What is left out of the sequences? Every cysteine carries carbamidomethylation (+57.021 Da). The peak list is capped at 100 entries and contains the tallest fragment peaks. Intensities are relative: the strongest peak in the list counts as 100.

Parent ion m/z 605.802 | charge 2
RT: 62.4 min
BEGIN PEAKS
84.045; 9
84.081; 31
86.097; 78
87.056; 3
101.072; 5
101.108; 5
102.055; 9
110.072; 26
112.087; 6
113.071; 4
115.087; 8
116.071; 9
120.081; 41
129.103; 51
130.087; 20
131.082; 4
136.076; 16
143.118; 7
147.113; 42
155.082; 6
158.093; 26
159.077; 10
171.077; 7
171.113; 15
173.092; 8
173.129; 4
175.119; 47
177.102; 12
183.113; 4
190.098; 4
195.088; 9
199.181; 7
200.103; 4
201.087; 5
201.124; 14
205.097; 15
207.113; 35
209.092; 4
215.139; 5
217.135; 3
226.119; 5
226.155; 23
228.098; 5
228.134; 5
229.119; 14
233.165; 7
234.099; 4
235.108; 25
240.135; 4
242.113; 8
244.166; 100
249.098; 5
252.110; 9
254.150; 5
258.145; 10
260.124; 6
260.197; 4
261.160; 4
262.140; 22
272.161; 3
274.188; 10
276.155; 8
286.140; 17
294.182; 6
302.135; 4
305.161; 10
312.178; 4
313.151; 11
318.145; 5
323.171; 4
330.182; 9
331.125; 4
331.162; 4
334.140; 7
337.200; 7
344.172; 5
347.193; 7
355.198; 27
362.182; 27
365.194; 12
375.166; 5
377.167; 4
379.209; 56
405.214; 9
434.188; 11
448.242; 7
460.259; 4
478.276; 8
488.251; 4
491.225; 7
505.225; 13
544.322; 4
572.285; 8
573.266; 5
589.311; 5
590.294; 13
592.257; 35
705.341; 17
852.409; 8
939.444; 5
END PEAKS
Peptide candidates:
* LGTSFISAGDDK, probability 0.99
PTMs: none; Matched intensity: 41%; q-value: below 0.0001; Order taken from the database: L1-G2
Ion assignments: a3 at 244.166, imm. L/I at 86.097, y1-H2O at 129.103, y1 at 147.113, imm. F at 120.081, y6 at 592.257, imm. K-NH3 at 84.081, y2 at 262.140, y1-NH3 at 130.087, y7 at 705.341, b2 at 171.113, y5 at 505.225, y4 at 434.188, y8 at 852.409, a2 at 143.118, y9 at 939.444, b3-H2O at 254.150, y7-H2O^2 at 344.172, imm. K at 101.108, y3 at 377.167, internal SAGD at 331.125, b5-H2O at 488.251, b3 at 272.161

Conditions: Sample organism: Staphylococcus aureus. Cells were lysed with lysostaphin and deoxycholate, reduced with TCEP, alkylated with chloroacetamide, precipitated with chloroform-methanol, digested with trypsin and desalted on C18. Analysis was by nanoLC reversed-phase C18 on a Q Exactive HF-X with nano-ESI. Conditions of this sample: strain: SA191REV (sequence type 239); material: cells; medium: LB. Cleavage enzyme: trypsin.